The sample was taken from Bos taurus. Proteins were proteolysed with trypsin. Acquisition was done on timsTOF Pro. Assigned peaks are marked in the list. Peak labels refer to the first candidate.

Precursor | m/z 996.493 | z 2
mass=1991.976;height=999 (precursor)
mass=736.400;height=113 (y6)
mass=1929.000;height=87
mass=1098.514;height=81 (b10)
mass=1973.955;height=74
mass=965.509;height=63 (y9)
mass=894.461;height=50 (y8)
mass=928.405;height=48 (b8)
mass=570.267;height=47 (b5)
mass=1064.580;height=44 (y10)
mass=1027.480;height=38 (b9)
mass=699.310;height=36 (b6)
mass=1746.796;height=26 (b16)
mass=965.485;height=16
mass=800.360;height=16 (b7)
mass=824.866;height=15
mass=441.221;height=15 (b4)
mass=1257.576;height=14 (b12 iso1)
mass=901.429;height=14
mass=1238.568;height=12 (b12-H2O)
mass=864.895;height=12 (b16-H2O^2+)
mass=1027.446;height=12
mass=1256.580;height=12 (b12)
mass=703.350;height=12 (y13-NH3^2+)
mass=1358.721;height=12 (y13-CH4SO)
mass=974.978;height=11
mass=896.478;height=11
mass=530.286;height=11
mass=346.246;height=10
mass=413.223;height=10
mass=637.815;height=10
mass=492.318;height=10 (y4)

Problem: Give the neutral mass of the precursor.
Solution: The calculation (m/z − 1.00728) × 2 returns 1990.971 Da.

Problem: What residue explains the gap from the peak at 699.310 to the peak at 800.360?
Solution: The peaks are 101.050 apart, matching threonine (T) with residue mass 101.048.

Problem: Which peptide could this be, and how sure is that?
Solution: GHVFEETQVAGTPM(+15.99)FVVK (very strong, 99%)

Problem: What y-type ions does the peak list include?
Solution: y4, y6, y8, y9 and y10.

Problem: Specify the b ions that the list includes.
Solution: b4, b5, b6, b7, b8, b9, b10, b12 and b16.

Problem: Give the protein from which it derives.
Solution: Elongation factor 2 (EEF2, Q3SYU2), residues 768 to 785.